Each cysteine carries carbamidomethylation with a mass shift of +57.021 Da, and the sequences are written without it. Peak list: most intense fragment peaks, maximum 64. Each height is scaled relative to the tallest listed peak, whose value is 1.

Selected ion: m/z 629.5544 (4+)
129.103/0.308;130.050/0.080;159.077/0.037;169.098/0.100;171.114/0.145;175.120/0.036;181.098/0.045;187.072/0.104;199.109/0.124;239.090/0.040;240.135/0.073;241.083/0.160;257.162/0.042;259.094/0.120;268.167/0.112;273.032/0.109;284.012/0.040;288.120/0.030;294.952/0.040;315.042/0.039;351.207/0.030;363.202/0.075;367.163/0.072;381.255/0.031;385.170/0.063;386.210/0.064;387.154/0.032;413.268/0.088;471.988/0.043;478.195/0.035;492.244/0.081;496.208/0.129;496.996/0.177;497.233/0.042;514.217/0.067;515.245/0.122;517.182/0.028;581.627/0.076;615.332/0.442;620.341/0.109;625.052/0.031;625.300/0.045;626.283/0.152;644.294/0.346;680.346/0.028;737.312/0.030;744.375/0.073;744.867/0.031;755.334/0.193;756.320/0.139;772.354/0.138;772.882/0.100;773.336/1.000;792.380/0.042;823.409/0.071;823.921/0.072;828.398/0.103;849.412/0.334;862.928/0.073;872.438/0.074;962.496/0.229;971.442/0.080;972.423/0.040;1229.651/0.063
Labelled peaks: 175.120 (y1 +R); 363.202 (y3 +ST); 492.244 (y4 +E); 620.341 (y5 +K); 792.380 (y7 +GD); 849.412 (y8 +G); 962.496 (y9 +L); 1229.651 (y12 +PAV); 615.332 (y12(2+)); 744.375 (y14(2+) +EE); 772.882 (y15(2+) +G); 823.409 (y16(2+) +T); 581.627 (y17(3+) +P); 257.162 (b2 +KQ); 386.210 (b3 +E); 515.245 (b4 +E); 644.294 (b5 +Q[+0.9840]); 773.336 (b6 +E); 971.442 (b8 +PT); 862.928 (y17-18(2+)); 240.135 (b2-17); 497.233 (b4-18); 626.283 (b5-18); 755.334 (b6-18); 625.052 (precursor-18(4+)); 625.300 (precursor-17(4+)); 159.077 (internal TG); 169.098 (internal PA); 171.114 (internal AV); 181.098 (internal PT-18); 187.072 (internal GE); 199.109 (internal PT); 241.083 (internal EE-18); 259.094 (internal EE); 268.167 (internal PAV); 288.120 (internal TGE); 387.154 (internal QEE); 514.217 (internal PTGEE); 517.182 (internal EEQ[+0.9840]E)
First choice: KQEEQ[+0.9840]EPTGEEPAVLGGDKESTR [99%]
Molecular formula: C103H167N29O44; Share of listed intensity explained: 72%; Bond coverage: 16 of 22; Protein: DNA oxidative demethylase ALKBH2 (ALKBH2, Q6NS38); Protein positions: 16-38; Protein's organism: Homo sapiens; Neutral mass: 2514.188 Da; Order not fixed by the main ion series: K1-Q2, P12-V14, G17-D18, S21-T22

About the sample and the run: Species of origin: Homo sapiens. Peptides were generated by digestion with trypsin. Ion dissociation was performed by HCD.